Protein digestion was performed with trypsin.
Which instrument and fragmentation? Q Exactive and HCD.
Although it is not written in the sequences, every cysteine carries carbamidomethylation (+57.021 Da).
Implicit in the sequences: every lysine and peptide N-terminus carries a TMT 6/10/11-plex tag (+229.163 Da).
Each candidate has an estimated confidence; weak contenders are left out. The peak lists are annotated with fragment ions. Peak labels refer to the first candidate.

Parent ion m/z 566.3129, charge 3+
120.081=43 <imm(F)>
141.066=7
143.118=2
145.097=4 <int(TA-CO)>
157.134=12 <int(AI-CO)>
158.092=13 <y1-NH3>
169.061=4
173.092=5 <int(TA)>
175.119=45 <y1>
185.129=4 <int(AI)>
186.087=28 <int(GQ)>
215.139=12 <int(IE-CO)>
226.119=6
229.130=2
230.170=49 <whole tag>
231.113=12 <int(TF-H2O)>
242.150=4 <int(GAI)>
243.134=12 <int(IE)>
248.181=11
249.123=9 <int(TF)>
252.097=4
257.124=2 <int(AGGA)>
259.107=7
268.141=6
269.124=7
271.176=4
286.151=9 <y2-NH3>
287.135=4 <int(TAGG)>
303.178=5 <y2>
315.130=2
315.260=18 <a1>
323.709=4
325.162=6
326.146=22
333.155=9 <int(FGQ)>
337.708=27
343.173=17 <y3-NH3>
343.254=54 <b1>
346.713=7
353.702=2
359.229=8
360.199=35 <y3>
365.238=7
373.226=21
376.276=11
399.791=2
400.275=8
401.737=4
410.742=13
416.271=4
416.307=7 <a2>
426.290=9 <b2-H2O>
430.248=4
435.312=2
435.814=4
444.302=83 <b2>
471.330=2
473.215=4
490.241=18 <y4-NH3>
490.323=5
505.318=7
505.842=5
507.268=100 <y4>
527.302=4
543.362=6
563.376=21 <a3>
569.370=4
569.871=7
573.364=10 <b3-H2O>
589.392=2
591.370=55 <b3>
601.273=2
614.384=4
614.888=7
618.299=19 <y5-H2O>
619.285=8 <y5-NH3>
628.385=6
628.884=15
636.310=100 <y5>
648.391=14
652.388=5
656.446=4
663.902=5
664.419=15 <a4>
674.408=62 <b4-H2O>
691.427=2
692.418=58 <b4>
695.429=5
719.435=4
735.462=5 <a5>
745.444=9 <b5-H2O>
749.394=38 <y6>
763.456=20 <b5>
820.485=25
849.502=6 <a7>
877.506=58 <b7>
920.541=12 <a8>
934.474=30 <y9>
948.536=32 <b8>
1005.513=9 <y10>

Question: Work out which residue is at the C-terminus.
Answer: R, arginine.

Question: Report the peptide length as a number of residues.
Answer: It has 14 residues.

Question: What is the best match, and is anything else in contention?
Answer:
1. LTFTAGGAIEFGQR, probability 0.99